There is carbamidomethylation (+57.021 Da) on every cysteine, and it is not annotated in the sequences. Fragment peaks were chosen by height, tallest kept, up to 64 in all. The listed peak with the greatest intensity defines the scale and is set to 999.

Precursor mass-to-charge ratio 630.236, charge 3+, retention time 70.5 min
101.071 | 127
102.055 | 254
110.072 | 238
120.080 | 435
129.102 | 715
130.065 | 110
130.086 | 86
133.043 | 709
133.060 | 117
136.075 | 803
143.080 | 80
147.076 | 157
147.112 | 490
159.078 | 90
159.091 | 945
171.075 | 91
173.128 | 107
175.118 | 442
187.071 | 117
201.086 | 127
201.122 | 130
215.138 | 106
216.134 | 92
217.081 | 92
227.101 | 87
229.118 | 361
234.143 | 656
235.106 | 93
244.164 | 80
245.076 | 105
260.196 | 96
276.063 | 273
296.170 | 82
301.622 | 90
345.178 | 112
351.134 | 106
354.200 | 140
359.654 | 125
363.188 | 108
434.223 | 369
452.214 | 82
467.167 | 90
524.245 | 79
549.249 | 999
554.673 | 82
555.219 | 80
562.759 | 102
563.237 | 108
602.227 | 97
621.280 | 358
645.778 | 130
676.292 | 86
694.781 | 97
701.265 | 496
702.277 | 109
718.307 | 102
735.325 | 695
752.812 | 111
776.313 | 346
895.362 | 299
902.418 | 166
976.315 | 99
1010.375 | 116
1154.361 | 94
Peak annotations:
147.112 y1 +K
234.143 y2 +S
363.188 y3 +E
434.223 y4 +A
549.249 y5 +D
735.325 y6 +W
895.362 y7 +C
1010.375 y8 +D
1154.361 b9
129.102 y1-H2O
130.086 y1-NH3
216.134 y2-H2O
345.178 y3-H2O
718.307 y6-NH3
359.654 y6-NH3(2+)
467.167 b4-H2O
701.265 b6-H2O
351.134 b6-H2O(2+)
976.315 b8-H2O
102.055 a1
187.071 internal-DA
201.086 internal-AE
217.081 internal-ES
235.106 internal-YA
276.063 internal-CD
110.072 imm. H
133.043 imm. C(cam)
136.075 imm. Y
159.091 imm. W
Proposed sequence: EM[Oxidation]AHYACDCWDAESK (prob. 0.99)
Calculated mass: 1887.6862 Da
Explained intensity: 65%
Cleavages seen: 8 of 14
Taxon: Homo sapiens
Precursor neutral mass: 1887.686 Da

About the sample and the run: The sample material stems from Homo sapiens. Sample conditions: material: colorectal tissue, microdissected cells (FFPE); clinical group: cancer. Fragmented using HCD.